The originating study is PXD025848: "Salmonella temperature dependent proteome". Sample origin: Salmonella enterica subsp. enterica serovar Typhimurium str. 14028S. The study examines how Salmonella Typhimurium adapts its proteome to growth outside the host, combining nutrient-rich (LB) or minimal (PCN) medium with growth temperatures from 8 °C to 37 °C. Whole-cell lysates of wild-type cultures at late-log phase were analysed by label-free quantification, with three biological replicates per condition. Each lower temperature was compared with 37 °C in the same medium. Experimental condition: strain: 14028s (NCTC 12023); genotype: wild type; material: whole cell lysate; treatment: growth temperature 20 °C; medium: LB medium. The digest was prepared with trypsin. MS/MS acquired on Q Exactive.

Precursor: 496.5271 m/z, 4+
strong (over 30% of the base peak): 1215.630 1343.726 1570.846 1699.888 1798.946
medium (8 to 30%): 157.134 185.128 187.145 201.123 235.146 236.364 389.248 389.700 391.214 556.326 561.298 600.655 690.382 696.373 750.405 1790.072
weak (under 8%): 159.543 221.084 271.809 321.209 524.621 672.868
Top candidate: ALVEAGVKPC(cam)GLGARDTLR
Probability correct: 90%
Also possible: -
Modified residues: carbamidomethylation on C10; Formula: C84H147N27O26S; Theoretical neutral mass: 1982.0731 Da; Mass error: +3.1 ppm; Explained intensity: 70%; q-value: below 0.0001; Observed mass: 1982.079 Da; Order taken from the database: A1-L2, G6-V7, P9-D16, T17-R19
Interpreted peaks: a2 (157.134), b2 (185.128), y3 (389.248), y14^2 (750.405), y11 (1215.630), y12 (1343.726), y15 (1570.846), y16 (1699.888), y17 (1798.946)